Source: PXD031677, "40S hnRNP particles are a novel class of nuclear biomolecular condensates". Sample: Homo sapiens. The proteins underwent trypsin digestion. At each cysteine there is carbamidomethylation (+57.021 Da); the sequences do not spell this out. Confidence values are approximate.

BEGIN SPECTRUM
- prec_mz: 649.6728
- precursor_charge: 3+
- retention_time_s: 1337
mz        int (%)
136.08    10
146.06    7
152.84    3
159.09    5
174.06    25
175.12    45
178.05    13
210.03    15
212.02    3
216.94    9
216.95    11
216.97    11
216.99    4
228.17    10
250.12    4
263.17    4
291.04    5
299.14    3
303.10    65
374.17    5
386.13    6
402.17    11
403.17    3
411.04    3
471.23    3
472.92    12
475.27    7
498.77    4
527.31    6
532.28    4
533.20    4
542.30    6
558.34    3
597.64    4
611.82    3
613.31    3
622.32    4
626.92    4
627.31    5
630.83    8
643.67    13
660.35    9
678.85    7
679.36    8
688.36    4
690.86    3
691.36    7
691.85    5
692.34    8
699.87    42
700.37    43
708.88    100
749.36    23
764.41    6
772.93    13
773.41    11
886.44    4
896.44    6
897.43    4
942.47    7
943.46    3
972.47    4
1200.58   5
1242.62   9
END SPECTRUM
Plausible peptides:
  [Carbamyl]-MEVKPPPGRPQPDSGRR [65%]
Observed mass: 1945.997 Da
Fragment annotation:
175.12  y1
228.17  VK internal
403.17  b3
475.27  y4
611.82  y11 2+
622.32  b11-NH3 2+
630.83  b11 2+
643.67  prec-H2O 3+
660.35  y12 2+
679.36  b12 2+
699.87  y13-H2O 2+
700.37  y13-NH3 2+
708.88  y13 2+
764.41  y14-NH3 2+
772.93  y14 2+